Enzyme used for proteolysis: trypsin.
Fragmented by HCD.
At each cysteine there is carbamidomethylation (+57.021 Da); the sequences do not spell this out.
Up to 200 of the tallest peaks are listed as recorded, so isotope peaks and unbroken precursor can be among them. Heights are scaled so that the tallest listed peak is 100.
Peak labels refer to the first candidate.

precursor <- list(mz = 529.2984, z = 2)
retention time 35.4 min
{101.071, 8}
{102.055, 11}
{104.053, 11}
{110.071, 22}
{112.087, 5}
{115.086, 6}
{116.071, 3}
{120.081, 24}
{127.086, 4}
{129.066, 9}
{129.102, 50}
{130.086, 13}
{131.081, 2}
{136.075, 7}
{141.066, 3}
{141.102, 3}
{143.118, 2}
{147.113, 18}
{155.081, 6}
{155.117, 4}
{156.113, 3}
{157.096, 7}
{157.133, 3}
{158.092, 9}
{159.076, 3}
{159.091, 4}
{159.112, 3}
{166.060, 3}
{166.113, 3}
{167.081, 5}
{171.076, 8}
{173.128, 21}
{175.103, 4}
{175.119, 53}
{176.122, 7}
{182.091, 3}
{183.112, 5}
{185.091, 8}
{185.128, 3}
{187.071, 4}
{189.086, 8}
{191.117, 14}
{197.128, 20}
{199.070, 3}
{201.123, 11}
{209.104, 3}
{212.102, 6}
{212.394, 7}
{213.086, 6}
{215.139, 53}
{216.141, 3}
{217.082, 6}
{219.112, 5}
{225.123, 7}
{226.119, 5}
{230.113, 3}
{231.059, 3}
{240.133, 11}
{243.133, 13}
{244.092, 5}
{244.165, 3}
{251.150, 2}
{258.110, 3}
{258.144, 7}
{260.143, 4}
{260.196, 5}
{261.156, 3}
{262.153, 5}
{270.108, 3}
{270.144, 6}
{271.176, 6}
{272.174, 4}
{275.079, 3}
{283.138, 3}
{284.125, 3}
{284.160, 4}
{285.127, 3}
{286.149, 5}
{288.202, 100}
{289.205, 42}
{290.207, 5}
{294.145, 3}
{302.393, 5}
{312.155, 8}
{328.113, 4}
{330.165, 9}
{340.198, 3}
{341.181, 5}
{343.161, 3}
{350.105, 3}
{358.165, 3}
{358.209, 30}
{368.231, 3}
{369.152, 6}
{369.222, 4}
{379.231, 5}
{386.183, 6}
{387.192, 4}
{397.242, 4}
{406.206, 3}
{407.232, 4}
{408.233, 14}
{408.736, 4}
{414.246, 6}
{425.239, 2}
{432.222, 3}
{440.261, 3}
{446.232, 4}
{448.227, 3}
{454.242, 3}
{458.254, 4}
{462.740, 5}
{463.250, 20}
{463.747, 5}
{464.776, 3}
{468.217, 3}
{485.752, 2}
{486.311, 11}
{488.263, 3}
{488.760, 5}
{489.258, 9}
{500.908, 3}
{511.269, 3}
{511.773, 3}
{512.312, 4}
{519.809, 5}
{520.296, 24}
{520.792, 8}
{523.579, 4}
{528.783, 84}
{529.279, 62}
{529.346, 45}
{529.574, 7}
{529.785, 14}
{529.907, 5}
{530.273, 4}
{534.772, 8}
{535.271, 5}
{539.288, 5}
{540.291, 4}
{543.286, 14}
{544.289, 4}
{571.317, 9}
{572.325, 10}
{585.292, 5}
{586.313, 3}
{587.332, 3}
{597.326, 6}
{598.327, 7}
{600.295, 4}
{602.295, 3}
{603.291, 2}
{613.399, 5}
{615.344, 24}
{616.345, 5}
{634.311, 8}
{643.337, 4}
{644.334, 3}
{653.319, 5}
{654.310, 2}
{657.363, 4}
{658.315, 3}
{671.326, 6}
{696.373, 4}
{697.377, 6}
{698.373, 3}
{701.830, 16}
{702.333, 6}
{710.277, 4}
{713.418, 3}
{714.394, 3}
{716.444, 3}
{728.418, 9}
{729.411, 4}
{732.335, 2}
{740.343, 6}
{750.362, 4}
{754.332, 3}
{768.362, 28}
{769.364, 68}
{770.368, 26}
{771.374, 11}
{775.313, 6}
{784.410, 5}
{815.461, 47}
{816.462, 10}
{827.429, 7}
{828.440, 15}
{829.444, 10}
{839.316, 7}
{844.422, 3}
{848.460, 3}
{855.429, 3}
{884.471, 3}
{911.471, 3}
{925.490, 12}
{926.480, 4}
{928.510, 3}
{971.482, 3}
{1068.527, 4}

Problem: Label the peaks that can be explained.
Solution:
a_2 215.139
y_1-18 129.102
y_7 815.461
y_3 358.209
y_5 615.344
p-18(2+) 520.296
y_1 147.113
y_7(2+) 408.233
b_2 243.133
y_1-17 130.086
a_1 102.055
y_7 iso1 816.462
b_3 330.165
b_3-18 312.155
p-18(2+) iso1 520.792
b_2-18 225.123
y_3-17 341.181
y_5 iso1 616.345
int(SIEK) 458.254
y_7(2+) iso1 408.736
a_2 iso1 216.141
y_3-18 340.198
y_8(2+) 464.776
y_2 261.156
b_8 911.471
b_4-18 425.239

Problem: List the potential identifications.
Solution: ELSIEKPNK
Confidence: confident, 99%